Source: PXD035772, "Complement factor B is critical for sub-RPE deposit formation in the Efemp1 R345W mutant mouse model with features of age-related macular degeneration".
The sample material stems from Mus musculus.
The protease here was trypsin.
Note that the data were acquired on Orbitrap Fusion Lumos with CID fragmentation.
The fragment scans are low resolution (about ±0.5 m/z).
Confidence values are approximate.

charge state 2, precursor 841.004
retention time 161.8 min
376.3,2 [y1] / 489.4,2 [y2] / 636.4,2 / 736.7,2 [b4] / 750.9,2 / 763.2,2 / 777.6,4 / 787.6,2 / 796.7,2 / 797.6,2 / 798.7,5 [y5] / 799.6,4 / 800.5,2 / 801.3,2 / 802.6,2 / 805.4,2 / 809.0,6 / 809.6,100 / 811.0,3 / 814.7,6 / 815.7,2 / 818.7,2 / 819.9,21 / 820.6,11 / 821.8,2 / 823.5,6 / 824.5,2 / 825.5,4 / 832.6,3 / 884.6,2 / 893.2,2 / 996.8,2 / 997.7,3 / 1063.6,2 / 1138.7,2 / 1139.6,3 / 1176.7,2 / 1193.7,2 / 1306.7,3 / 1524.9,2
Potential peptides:
  (tmt)-YIETM(ox)PLVIK(tmt), favoured
Neutral mass: 1679.993 Da